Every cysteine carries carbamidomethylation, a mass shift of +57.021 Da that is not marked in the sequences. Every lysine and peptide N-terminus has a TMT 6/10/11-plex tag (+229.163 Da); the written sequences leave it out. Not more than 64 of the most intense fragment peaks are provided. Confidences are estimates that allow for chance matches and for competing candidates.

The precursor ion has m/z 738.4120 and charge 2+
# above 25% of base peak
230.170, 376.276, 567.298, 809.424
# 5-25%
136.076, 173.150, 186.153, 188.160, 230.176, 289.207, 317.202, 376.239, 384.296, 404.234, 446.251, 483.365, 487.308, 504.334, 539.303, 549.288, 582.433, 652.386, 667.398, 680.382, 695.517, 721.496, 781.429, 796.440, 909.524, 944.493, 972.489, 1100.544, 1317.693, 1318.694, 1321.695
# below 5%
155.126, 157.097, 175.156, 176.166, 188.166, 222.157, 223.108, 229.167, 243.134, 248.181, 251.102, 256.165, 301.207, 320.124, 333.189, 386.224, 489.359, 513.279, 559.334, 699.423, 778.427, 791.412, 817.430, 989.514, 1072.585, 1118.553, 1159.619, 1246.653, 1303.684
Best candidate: SSYLEYQK
Conf.: 99%
Mods: only the fixed ones
Formula: C62[13C]8H108N12[15N]2O20
Calculated mass: 1474.8073 Da
Mass error: +1.4 ppm
Intensity explained: 68%
Bond coverage: 7 of 7
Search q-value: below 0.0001
Source protein: Structural maintenance of chromosomes protein 2 (SMC2, O95347)
Order taken from the database: none
Labelled peaks: 136.076 imm Y; 223.108 internal SY-CO; 230.170 cleaved tag; 243.134 internal LE; 251.102 internal SY; 289.207 a1+; 317.202 b1+; 376.239 a2+; 376.276 y1+; 386.224 b2-H2O+; 404.234 b2+; 487.308 y2-NH3+; 504.334 y2+; 539.303 a3+; 549.288 b3-H2O+; 567.298 b3+; 652.386 a4+; 667.398 y3+; 680.382 b4+; 778.427 y4-H2O+; 781.429 a5+; 791.412 b5-H2O+; 796.440 y4+; 809.424 b5+; 909.524 y5+; 944.493 a6+; 972.489 b6+; 1072.585 y6+; 1100.544 b7+; 1159.619 y7+

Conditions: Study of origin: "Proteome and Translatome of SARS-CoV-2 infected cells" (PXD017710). Taxonomy: Homo sapiens. Conditions of this sample: run type: fraction series; material: cells; fraction: 4. Digest: trypsin. Tandem mass spectra were obtained on Q Exactive HF by means of HCD fragmentation.